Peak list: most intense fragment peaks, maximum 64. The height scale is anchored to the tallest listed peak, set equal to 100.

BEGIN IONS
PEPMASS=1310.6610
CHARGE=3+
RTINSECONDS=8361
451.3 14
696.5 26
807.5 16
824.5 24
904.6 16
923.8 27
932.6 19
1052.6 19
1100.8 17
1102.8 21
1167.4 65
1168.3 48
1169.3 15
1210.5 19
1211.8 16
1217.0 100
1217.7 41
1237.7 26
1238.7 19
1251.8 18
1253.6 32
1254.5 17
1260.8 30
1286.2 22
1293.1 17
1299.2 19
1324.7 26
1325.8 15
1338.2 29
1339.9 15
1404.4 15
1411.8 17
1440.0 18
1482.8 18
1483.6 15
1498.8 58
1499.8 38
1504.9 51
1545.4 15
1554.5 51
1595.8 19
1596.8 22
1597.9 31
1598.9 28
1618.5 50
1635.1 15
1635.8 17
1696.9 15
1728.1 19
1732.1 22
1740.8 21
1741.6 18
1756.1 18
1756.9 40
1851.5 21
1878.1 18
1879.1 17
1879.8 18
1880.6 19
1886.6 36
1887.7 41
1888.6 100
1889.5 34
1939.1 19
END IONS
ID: (tmtpro)-DIENQYE(cam)TQITQIEHEVSSSGQEVQSSAK(tmtpro) (weak); or (tmtpro)-D(cam)IENQYETQITQIEHEVSSSGQEVQSSAK(tmtpro) (very weak); or (tmtpro)-DIE(cam)NQYETQITQIEHEVSSSGQEVQSSAK(tmtpro) (very weak)
The peaks do not settle the modification site.
Neutral mass: 3928.961 Da
Assigned peaks (best match):
1217.0 → b17(2+)
1167.4 → b16(2+)
1498.8 → y12
1499.8 → y12 M+1
1253.6 → b7
1597.9 → y13
1338.2 → b20-18(2+)
1598.9 → y13 M+1
1324.7 → y10
1237.7 → y9
696.5 → y4
824.5 → y5
1596.8 → b10 M+1
1102.8 → b15(2+)
1740.8 → b28(2+)
1052.6 → y7
1238.7 → y9 M+1
932.6 → y15(2+)
1595.8 → b10
1440.0 → b22(2+)
1756.1 → y28(2+)
1482.8 → b9
1411.8 → y11
1254.5 → b7 M+1
904.6 → b5
807.5 → y5-17
1325.8 → y10 M+1
1483.6 → b9 M+1
1635.1 → y26(2+)
1696.9 → b11
451.3 → y1

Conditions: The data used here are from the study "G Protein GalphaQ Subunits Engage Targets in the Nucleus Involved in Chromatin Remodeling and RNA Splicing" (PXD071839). The sample material stems from Homo sapiens. Recorded for this sample: strain: HEK293A; material: cells; extract: streptavidin pulldown of biotinylated proteins; multiplexed conditions: Galphaq(Q209L)-TurboID, Galphaq(wild type)-TurboID, TurboID-CaaX control. enzyme=trypsin. Data were collected with CID fragmentation on Orbitrap Fusion. MS2 resolution: low (0.5 m/z tolerance).